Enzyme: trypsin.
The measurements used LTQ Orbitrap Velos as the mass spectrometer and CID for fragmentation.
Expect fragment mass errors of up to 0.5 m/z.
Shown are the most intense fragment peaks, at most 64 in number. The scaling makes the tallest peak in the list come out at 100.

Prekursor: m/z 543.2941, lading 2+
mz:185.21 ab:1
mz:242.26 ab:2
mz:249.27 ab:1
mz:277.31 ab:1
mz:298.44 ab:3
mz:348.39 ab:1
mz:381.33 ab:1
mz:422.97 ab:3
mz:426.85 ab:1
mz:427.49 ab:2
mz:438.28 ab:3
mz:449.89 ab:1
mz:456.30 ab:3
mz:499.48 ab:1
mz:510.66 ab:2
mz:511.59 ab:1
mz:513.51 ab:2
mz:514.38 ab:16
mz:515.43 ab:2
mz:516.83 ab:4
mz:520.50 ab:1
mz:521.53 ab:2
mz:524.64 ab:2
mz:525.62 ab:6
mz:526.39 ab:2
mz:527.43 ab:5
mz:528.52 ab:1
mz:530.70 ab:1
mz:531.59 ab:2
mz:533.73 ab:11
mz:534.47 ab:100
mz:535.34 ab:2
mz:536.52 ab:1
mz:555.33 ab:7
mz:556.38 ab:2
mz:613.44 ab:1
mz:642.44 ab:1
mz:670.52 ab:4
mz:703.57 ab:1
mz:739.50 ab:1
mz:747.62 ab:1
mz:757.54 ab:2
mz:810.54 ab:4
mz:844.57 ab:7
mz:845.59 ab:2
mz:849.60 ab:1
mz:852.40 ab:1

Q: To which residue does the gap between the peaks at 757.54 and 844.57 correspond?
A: Between the peaks lies a gap of 87.03, matching serine (S), for which the residue mass is 87.03.

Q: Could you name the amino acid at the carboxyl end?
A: Residue: arginine (R).

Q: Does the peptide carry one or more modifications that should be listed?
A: Yes. Modification entry: a heavy SILAC label on R10.

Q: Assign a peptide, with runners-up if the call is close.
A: QLSSGVSEIR[Label:13C(6)15N(4)]
Match confidence: very strong

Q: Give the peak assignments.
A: {"p-H2O 2+": 534.47, "y4": 514.38, "y8": 844.57, "b6-NH3": 555.33, "y6": 670.52, "b5-NH3": 456.30, "y8 2+": 422.97, "y7": 757.54, "y4 isotope": 515.43, "y8 isotope": 845.59, "b6-NH3 isotope": 556.38}